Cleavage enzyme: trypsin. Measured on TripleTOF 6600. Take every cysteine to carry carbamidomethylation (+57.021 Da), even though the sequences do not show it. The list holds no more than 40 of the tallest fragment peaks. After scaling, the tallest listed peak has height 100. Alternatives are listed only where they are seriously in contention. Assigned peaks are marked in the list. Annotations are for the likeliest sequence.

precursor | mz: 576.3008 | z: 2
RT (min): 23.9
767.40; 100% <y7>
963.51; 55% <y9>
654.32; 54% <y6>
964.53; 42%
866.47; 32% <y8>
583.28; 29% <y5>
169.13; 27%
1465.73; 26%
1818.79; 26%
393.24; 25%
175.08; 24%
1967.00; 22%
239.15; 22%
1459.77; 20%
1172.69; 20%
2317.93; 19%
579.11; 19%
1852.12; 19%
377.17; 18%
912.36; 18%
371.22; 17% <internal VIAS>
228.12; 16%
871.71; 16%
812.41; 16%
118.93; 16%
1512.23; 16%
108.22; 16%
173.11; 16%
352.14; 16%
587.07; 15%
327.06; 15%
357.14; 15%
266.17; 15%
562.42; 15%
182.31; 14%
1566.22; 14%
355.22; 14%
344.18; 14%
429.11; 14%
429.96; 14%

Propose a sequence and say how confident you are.
TSPVIASFSSR (99%)

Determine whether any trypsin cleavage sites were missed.
Missed sites: 0.

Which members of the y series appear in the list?
y5, y6, y7, y8 and y9.

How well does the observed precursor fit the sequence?
Compared with the calculated m/z (576.3064), the error amounts to -9.7 ppm.

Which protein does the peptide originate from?
Subtilisin-like protease SBT4.12 (SBT4.12, Q8L7D2), residues 461 to 471; it is shared, with other genes numbering 7.